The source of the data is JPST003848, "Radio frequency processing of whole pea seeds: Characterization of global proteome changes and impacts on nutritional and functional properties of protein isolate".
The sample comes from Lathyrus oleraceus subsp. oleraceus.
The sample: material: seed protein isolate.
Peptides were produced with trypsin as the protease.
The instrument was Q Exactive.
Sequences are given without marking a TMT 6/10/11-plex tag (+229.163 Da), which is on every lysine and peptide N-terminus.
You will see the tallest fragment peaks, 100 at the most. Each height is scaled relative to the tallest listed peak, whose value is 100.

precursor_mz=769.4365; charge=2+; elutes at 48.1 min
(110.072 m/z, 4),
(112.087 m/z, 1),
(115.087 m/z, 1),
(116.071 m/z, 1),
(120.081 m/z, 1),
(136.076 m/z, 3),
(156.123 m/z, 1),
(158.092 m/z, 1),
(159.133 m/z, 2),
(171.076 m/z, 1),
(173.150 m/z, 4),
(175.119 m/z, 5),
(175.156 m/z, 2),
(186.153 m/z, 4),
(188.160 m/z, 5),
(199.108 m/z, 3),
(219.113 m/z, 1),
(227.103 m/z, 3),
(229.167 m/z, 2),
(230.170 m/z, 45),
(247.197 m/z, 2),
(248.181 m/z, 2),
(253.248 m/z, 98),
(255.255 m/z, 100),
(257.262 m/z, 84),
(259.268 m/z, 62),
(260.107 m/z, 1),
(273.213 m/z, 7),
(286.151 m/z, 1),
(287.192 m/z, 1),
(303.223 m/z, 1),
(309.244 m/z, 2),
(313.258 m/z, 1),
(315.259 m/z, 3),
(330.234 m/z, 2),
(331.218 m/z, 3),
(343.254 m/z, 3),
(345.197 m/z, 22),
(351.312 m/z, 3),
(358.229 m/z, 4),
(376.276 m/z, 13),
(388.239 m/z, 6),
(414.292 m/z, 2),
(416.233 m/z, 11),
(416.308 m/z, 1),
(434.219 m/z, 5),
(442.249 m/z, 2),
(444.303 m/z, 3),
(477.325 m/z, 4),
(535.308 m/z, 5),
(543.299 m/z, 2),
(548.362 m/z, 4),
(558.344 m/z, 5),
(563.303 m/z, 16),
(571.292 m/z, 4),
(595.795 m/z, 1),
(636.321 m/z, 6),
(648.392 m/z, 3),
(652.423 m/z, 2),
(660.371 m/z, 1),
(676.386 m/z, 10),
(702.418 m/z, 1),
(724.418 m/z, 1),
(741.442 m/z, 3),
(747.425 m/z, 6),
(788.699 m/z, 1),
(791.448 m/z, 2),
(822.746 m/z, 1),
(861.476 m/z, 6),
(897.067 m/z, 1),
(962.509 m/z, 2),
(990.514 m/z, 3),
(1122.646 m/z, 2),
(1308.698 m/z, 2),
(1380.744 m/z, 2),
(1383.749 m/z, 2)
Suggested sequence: DAFLANEATK - 99%
Modified residues: only the fixed ones; Theoretical neutral mass: 1536.8554 Da; Error: +2.0 ppm; Matched intensity: 25%; Bonds covered: 9 of 9; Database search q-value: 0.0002; Measured neutral mass: 1536.858 Da; Residues whose order the peaks leave open: none
Peak annotations: 230.170 is tag ion, 345.197 is b(1), 563.303 is b(3), 376.276 is y(1), 416.233 is b(2), 676.386 is b(4), 747.425 is b(5), 861.476 is b(6), 388.239 is a(2), 535.308 is a(3), 477.325 is y(2), 548.362 is y(3), 990.514 is b(7), 648.392 is a(4), 791.448 is y(5), 1122.646 is y(8), 120.081 is immonium F, 660.371 is y(4)-NH3